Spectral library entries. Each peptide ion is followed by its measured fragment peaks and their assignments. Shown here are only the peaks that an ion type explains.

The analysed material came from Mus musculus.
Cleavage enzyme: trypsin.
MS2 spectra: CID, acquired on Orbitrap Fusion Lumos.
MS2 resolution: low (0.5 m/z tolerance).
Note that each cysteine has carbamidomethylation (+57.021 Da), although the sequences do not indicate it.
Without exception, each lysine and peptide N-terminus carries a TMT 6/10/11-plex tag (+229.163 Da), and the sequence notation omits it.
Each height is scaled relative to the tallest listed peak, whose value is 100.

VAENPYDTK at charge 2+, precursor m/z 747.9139
[301.15, 10] a1
[329.20, 21] b1
[376.22, 10] y1
[400.24, 14] b2
[477.28, 91] y2
[501.25, 12] a3
[529.30, 32] b3
[592.30, 7] y3
[615.34, 8] a4
[643.35, 47] b4
[644.37, 7] b4 isotope
[738.87, 37] p-H2O++
[852.46, 48] y5
[853.55, 9] y5 isotope
[903.40, 8] b6
[949.50, 9] y6-NH3
[966.38, 32] y6
[1018.45, 100] b7
[1019.49, 10] b7 isotope
[1095.52, 9] y7
[1119.50, 9] b8
[1166.53, 32] y8
ID confidence: high

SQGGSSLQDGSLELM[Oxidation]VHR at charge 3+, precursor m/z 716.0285
[312.17, 31] y2
[411.24, 28] y3
[529.49, 65] y9++
[558.22, 38] y4
[559.22, 48] b4
[646.26, 29] b5
[650.97, 39] y11++
[671.32, 65] y5
[707.52, 37] y12++
[733.35, 69] b6
[734.33, 28] b6 isotope
[795.03, 32] b14++
[800.36, 100] y6
[801.41, 45] y6 isotope
[846.37, 76] b7
[847.34, 51] b7 isotope
[913.46, 52] y7
[914.41, 28] y7 isotope
[974.46, 47] b8
[986.75, 74] b17++
[1057.52, 40] y9
[1089.47, 51] b9
[1090.55, 24] b9 isotope
[1172.51, 44] y10
[1173.51, 41] y10 isotope
ID confidence: high

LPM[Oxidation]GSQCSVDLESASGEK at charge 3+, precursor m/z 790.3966
[343.20, 37] b1
[376.23, 38] y1
[377.27, 8] y1 isotope
[505.28, 34] y2
[506.29, 10] y2 isotope
[562.29, 70] y3
[563.28, 24] y3 isotope
[594.45, 10] b9-H2O++
[603.49, 10] b9++
[631.32, 10] y4-H2O
[649.34, 68] y4
[650.37, 23] y4 isotope
[661.05, 19] b10++
[717.55, 44] b11++
[720.35, 17] y5
[721.40, 7] y5 isotope
[781.79, 11] b12++
[807.40, 22] y6
[808.36, 10] y6 isotope
[825.63, 14] b13++
[852.11, 100] b14-H2O++
[859.43, 8] b6
[904.66, 72] b15++
[936.42, 12] y7
[937.43, 9] y7 isotope
[997.69, 27] b17++
[1205.56, 23] b9
[1206.54, 22] b9 isotope
[1320.47, 8] b10
[1321.47, 8] b10 isotope
ID confidence: high

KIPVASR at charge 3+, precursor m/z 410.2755
[175.08, 19] y1
[294.21, 65] b1++
[315.20, 6] y3-H2O
[350.77, 100] b2++
[404.35, 52] p-H2O+++
[448.84, 42] b4++
[484.41, 67] b5++
[527.71, 45] b6++
[529.26, 91] y5
[530.23, 19] y5 isotope
[642.38, 10] y6
ID confidence: high

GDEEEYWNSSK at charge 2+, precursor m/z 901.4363
[376.30, 45] y1
[402.19, 74] b2
[531.27, 41] b3
[550.29, 31] y3
[632.31, 28] a4
[660.23, 47] b4
[664.39, 80] y4
[789.32, 81] b5
[850.45, 67] y5
[851.43, 27] y5 isotope
[892.64, 84] p-H2O++
[952.33, 82] b6
[953.40, 29] b6 isotope
[1013.46, 100] y6
[1138.46, 45] b7
[1142.55, 52] y7
[1252.48, 41] b8
[1271.55, 62] y8
[1400.64, 84] y9
[1426.56, 32] b10
ID confidence: high